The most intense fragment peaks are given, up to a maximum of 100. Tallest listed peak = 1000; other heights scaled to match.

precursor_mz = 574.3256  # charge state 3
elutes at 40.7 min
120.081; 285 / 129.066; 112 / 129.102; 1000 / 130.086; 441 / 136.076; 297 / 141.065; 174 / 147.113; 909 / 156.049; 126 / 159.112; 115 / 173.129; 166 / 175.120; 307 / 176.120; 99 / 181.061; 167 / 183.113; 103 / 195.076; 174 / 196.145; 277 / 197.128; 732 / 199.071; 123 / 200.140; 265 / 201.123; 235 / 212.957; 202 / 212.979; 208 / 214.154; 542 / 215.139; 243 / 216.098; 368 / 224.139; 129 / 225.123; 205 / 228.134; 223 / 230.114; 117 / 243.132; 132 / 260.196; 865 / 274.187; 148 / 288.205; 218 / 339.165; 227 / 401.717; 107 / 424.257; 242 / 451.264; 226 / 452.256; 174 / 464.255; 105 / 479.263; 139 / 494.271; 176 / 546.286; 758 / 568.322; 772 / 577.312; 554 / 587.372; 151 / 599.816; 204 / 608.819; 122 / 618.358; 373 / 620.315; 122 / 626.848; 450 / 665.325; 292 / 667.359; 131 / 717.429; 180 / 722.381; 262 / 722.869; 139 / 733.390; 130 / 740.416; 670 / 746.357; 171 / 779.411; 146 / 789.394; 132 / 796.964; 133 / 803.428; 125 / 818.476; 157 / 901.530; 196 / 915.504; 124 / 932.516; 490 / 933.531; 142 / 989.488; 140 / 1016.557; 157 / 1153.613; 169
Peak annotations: 147.11 -> y1+; 260.20 -> y2+; 587.37 -> y5+; 901.53 -> y8+; 451.26 -> y8++; 1016.56 -> y9+; 1153.61 -> y10+; 577.31 -> y10++; 626.85 -> y11++; 740.42 -> y14++; 796.96 -> y15++; 129.10 -> y1-H2O+; 130.09 -> y1-NH3+; 224.14 -> b2-H2O+; 225.12 -> b2-NH3+; 339.17 -> b4-NH3+; 452.26 -> b5-NH3+; 401.72 -> b8-H2O++; 608.82 -> b12-NH3++; 722.38 -> b14-H2O++; 722.87 -> b14-NH3++; 779.41 -> b15-NH3++; 214.15 -> a2+; 568.32 -> precursor-H2O+++; 215.14 -> internal-EI-CO; 228.13 -> internal-LGG; 243.13 -> internal-EI
Top candidate: QLGGIVHDGEKVVEIK
Conf.: almost certain, 99%
Modified residues: none; Elemental formula: C76H129N21O24; Precursor mass error: +1.8 ppm; Intensity explained: 50%; Bond coverage: 9 of 15; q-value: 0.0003; Taxon: Bos taurus
Likely also present: SQNTVWSVVK (2+), giving 216.10 -> b2+; 618.36 -> y5+; 717.43 -> y6+; 818.48 -> y7+; 932.52 -> y8+

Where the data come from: Organism of origin: Bos taurus. Conditions of this sample: strain: German Holstein; material: kidney cortex and medulla; medium: total mixed ration, 15% crude protein. Proteins were proteolysed with trypsin. Spectrometer: Q Exactive HF.